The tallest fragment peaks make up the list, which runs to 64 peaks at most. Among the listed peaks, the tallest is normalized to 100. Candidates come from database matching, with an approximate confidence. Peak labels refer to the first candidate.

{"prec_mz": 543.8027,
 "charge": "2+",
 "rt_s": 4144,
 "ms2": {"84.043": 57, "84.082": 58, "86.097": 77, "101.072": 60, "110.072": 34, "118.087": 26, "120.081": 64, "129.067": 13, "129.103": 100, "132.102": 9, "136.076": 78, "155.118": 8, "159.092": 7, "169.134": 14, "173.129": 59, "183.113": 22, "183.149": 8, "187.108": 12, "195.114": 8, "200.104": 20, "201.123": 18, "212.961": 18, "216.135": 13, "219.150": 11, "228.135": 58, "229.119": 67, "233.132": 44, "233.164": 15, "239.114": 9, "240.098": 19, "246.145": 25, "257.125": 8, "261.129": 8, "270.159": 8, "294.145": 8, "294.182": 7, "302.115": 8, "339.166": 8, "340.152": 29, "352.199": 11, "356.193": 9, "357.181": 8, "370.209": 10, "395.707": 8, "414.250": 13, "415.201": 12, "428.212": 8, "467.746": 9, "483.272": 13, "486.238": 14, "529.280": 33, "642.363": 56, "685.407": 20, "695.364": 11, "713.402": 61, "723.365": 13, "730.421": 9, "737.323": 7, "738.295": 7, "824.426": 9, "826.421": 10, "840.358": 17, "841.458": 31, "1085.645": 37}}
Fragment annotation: 118.087 = y(1), 246.145 = y(2), 414.250 = b(3), 529.280 = b(4), 642.363 = b(5), 713.402 = b(6), 841.458 = b(7), 228.135 = y(2)-H2O, 229.119 = y(2)-NH3, 356.193 = y(3)-H2O, 357.181 = y(3)-NH3, 428.212 = y(4)-NH3, 824.426 = b(7)-NH3, 685.407 = a(6), 415.201 = int. WDL, 486.238 = int. WDLA, 84.082 = imm K-NH3, 86.097 = imm L/I, 101.072 = imm Q, 159.092 = imm W
Leading candidate: KVWDLAQQV
Conf.: 0.99
Mods: none; Molecular formula: C50H79N13O14; Monoisotopic mass: 1085.5869 Da; Mass error: +3.6 ppm; Explained intensity: 42%; Backbone bonds with an ion: 6 of 8; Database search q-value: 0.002; From protein: Methylosome protein WDR77 (WDR77, Q9BQA1); Order not shown by the fragments: K1-W3

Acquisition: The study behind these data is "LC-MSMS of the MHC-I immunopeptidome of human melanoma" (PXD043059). Source species: Homo sapiens. The analysis was done without digesting the sample with a protease. Acquisition was done on orbitrap.